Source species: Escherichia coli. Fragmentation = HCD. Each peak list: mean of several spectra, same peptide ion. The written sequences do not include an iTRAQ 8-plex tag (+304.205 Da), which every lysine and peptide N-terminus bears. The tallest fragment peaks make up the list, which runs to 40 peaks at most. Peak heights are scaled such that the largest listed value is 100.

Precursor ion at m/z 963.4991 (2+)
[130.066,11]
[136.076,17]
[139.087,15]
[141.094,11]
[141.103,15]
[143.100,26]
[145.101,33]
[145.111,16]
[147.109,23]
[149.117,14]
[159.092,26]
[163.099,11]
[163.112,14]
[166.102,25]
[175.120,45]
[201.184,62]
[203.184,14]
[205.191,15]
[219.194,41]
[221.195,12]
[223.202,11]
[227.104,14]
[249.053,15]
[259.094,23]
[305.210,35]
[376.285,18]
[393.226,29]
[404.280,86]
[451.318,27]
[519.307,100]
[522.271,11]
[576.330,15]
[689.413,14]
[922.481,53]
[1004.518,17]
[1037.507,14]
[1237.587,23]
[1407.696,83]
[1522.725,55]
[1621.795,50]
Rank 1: VN(+0.98)GIAEDLTWEAFR (confidence 0.99)
Elemental formula: C80[13C]7H132N21[15N]O27
Cleavages seen: 9 of 13
Source protein: Phosphomethylpyrimidine synthase (thiC, P30136)
Position in protein: 303-316
Order not fixed by the main ion series: A5-E6, L8-W10, A12-F13
Peak labels:
[130.066,11] "?"
[136.076,17] "?"
[139.087,15] "?"
[141.094,11] "?"
[141.103,15] "?"
[143.100,26] "?"
[145.101,33] "?"
[145.111,16] "?"
[147.109,23] "?"
[149.117,14] "?"
[159.092,26] "imm W"
[163.099,11] "?"
[163.112,14] "?"
[166.102,25] "?"
[175.120,45] "y1"
[201.184,62] "?"
[203.184,14] "?"
[205.191,15] "?"
[219.194,41] "?"
[221.195,12] "?"
[223.202,11] "?"
[227.104,14] "?"
[249.053,15] "?"
[259.094,23] "?"
[305.210,35] "cleaved tag"
[376.285,18] "a1"
[393.226,29] "y3"
[404.280,86] "b1"
[451.318,27] "?"
[519.307,100] "b2"
[522.271,11] "y4"
[576.330,15] "b3"
[689.413,14] "b4"
[922.481,53] "y7"
[1004.518,17] "b7"
[1037.507,14] "y8"
[1237.587,23] "y10"
[1407.696,83] "y12"
[1522.725,55] "y13"
[1621.795,50] "?"